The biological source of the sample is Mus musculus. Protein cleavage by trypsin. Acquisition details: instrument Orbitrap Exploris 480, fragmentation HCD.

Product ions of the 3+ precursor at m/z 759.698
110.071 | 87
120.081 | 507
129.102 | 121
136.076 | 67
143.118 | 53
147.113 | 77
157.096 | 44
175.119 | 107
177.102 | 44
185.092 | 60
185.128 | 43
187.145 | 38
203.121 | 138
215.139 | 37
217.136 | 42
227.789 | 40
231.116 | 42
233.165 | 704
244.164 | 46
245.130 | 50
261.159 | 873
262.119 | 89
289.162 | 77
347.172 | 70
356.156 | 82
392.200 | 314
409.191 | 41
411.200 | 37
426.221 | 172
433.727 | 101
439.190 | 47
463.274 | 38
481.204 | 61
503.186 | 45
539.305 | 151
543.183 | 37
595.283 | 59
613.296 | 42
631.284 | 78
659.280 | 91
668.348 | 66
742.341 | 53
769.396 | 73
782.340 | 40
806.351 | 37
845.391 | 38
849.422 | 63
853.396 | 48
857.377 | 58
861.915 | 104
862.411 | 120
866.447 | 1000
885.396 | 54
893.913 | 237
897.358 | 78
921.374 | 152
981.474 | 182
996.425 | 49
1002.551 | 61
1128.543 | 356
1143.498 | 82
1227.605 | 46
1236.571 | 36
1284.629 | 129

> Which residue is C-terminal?
R = arginine.

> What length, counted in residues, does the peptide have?
20 amino acid residues.

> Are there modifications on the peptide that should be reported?
Yes, list oxidation on M9.

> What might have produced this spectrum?
1. FIMVPSGNM(ox)GVFDPTEIHNR (confident, 99%)

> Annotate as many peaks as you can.
110.071 imm H; 120.081 imm F; 129.102 GV-CO internal; 157.096 GV internal; 175.119 y1; 185.092 PS internal; 203.121 MV-CO internal; 217.136 IM-CO internal; 231.116 MV internal; 233.165 a2; 245.130 IM internal; 261.159 b2; 289.162 y2; 356.156 PSGN internal; 392.200 b3; 409.191 y3-NH3; 426.221 y3; 433.727 y7^2+; 539.305 y4; 668.348 y5; 769.396 y6; 845.391 y15^2+; 849.422 y7-NH3; 861.915 y16-CH4SO^2+; 862.411 y16-CH4SO^2+ M+1; 866.447 y7; 885.396 y16-NH3^2+; 893.913 y16^2+; 981.474 y8; 1128.543 y9; 1227.605 y10; 1284.629 y11